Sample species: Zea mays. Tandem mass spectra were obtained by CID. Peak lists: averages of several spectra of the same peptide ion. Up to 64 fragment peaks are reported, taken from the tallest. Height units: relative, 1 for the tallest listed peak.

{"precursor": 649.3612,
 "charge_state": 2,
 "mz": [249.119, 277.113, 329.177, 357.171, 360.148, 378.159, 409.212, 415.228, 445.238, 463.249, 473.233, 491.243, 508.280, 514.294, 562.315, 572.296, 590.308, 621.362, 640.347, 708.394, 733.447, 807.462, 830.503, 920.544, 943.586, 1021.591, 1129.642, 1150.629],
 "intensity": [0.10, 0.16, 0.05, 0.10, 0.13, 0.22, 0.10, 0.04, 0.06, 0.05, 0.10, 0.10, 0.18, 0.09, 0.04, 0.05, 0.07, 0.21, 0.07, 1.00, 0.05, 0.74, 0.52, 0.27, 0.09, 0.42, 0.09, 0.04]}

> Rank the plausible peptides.
FETLVSLVSFR
Probability: 99%

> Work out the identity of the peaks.
  249.119 a(2)
  277.113 b(2)
  360.148 b(3)-H2O
  378.159 b(3)
  409.212 y(3)
  463.249 a(4)
  473.233 b(4)-H2O
  491.243 b(4)
  508.280 y(4)
  562.315 a(5)
  572.296 b(5)-H2O
  590.308 b(5)
  621.362 y(5)
  640.347 precursor-H2O 2+
  708.394 y(6)
  807.462 y(7)
  920.544 y(8)
  1021.591 y(9)
  1150.629 y(10)

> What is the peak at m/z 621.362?
m/z: 621.362 | Ion: y(5) | Description: the last 5 residues (LVSFR), charge 1+

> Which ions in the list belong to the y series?
y3, y4, y5, y6, y7, y8, y9 and y10.

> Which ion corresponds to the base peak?
The identity of the m/z 708.394 peak is y(6): the last 6 residues (SLVSFR), charge 1+.

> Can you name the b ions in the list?
b2, b3, b4 and b5.